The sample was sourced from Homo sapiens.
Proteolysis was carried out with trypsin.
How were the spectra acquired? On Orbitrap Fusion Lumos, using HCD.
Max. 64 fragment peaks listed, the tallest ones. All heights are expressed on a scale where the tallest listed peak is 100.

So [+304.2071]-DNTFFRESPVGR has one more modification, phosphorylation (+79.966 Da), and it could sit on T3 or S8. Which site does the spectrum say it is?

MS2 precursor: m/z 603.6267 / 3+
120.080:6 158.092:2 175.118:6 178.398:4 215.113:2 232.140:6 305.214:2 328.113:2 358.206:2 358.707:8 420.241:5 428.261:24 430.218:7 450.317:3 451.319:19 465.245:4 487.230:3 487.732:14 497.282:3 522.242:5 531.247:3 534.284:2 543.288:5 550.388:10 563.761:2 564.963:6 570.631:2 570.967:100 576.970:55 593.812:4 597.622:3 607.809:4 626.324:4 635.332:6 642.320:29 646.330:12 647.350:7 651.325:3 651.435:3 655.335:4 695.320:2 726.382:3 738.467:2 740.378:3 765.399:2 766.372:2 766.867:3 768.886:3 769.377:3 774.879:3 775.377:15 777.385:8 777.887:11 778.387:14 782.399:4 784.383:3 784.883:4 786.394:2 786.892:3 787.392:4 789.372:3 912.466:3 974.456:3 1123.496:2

Modification site S8, peptide [+304.2071]-DNTFFRES[+79.9663]PVGR. Ion(s) b(6)^2 at 543.288, b(7)^2 at 607.809 and b(3) at 635.332: match for S8, no match for T3.

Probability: 99%
Marked peaks:
570.967: parent-H3PO4^3
642.320: b(8)-H3PO4^2
428.261: y(4)
646.330: y(11)-H3PO4^2
232.140: y(2)
120.080: imm. F
635.332: b(3)
175.118: y(1)
543.288: b(6)^2
420.241: b(1)
607.809: b(7)^2
626.324: y(6)-H3PO4
782.399: b(4)
497.282: y(5)-H3PO4
768.886: b(11)-H3PO4^2
597.622: parent-H2O^3
740.378: b(10)-H3PO4^2
789.372: b(10)^2
695.320: y(11)^2
534.284: b(2)
215.113: y(2)-NH3
158.092: y(1)-NH3
305.214: intact tag